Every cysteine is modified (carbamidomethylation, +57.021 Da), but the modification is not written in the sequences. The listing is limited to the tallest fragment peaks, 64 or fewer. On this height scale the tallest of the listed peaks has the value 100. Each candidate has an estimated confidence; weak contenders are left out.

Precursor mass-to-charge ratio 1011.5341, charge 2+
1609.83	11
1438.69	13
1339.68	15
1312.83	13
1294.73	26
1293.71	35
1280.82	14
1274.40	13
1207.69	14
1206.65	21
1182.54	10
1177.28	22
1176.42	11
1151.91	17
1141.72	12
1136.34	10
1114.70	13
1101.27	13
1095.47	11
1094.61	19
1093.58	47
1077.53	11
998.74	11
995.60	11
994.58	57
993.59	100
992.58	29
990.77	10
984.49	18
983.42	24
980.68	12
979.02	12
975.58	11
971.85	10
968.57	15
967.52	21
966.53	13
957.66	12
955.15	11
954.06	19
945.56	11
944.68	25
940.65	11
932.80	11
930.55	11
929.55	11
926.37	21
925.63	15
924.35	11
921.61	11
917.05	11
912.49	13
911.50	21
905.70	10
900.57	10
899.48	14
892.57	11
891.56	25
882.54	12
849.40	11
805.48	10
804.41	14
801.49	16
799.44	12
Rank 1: GAATLSDLSLTTSSEALLSGK - 90%
Modified residues: none; Formula: C85H148N22O34; Precursor mass error: +0.4 ppm; Matched intensity: 26%; Bonds covered: 6 of 20; Protein match: Uncharacterized protein (CHLRE_06g270750v5, A0A2K3DND3); Position in protein: 201-221; Species: Chlamydomonas reinhardtii; Residues the ladder does not order: G1-L8, S14-K21
Ion assignments: {"804.41": "y8", "891.56": "y9", "992.58": "y10", "1093.58": "y11", "1206.65": "y12", "1293.71": "y13", "929.55": "b10", "911.50": "b10-H2O", "892.57": "y9 13C", "912.49": "b10-H2O 13C", "1094.61": "y11 13C", "1207.69": "y12 13C", "1294.73": "y13 13C"}

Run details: Sampled organism(s): Chlamydomonas reinhardtii. Conditions of this sample: run type: fraction series; material: whole cells; fraction: 50. Digestion of the proteins employed trypsin. Ions fragmented via CID. Fragment masses are of low resolution, good to about 0.5 m/z.